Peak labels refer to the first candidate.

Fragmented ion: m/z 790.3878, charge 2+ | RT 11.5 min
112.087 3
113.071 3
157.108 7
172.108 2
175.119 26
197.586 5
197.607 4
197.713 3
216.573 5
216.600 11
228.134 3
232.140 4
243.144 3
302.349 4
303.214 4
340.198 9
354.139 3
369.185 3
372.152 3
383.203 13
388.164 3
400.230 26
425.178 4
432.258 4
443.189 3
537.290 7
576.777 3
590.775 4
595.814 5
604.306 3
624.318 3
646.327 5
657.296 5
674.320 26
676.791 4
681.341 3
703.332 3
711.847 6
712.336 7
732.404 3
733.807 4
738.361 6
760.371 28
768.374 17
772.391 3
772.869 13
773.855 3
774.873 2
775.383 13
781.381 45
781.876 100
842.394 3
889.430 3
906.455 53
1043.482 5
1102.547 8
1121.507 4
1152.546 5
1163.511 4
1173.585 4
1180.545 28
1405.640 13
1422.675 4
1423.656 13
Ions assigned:
y1 175.119
y2 232.140
y4 400.230
y5 537.290
y6 624.318
y7 681.341
y8 738.361
y10 906.455
y13 2+ 595.814
y14 2+ 646.327
b8 674.320
b13 1043.482
b14 1180.545
b14 2+ 590.775
b17 1405.640
b17 2+ 703.332
y1-H2O 157.108
y4-NH3 383.203
y10-NH3 889.430
y12-NH3 1102.547
y13-NH3 1173.585
b5-H2O 372.152
b6-H2O 443.189
b8-NH3 657.296
b14-NH3 1163.511
a14 1152.546
p-H2O 2+ 781.381
p-NH3 2+ 781.876
imm R-NH3 112.087
Candidates: {"SGGSTAGRPAGGSHPAGR": 0.99}
Theoretical neutral mass: 1578.7611 Da; Matched intensity: 68%; Bonds covered: 10 of 17; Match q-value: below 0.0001; Neutral mass: 1578.761 Da; Residues the ladder does not order: S1-S4, A6-R8, P9-A10, P15-A16

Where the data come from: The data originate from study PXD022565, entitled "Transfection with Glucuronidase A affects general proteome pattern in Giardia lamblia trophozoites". This one is from Giardia duodenalis assemblage B. The enzyme used for digestion was trypsin. Recorded with HCD fragmentation (instrument: Q Exactive HF).